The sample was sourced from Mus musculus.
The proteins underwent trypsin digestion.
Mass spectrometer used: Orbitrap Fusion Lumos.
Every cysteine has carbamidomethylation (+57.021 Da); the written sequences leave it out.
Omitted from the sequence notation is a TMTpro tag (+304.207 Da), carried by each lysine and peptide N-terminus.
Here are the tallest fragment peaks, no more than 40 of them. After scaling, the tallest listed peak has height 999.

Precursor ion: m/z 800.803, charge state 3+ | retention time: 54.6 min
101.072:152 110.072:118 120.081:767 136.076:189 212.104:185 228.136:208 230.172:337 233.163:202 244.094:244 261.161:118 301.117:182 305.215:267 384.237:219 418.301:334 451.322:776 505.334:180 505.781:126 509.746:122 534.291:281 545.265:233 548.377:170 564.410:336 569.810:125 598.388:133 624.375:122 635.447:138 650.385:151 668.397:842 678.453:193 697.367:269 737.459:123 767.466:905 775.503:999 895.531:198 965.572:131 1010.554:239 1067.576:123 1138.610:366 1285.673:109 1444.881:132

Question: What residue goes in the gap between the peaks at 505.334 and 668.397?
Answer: Delta = 163.063; match: tyrosine (Y) (residue mass 163.063).

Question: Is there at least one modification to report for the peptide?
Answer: Nope.

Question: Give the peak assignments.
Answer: 101.07: Q immonium | 120.08: F immonium | 136.08: Y immonium | 212.10: internal PN | 228.14: internal VQ | 244.09: internal QD | 261.16: internal FI | 301.12: internal QDG | 305.22: whole tag | 418.30: b1 | 451.32: y1 | 505.33: b2 | 564.41: y2 | 650.39: b3-H2O | 668.40: b3 | 678.45: y3 | 767.47: b4 | 775.50: y4 | 895.53: b5 | 1010.55: b6 | 1067.58: b7 | 1138.61: b8 | 1285.67: b9

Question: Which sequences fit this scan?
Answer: ISYVQDGAFINLPNLK
Reliability: 99%

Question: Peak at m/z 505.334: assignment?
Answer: m/z 505.334 = b2; the first 2 residues (IS), charge 1+.

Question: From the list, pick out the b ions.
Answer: b1, b2, b3, b4, b5, b6, b7, b8 and b9.

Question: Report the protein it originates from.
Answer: SLIT and NTRK-like protein 3 (Slitrk3, Q810B9), residues 445 to 460.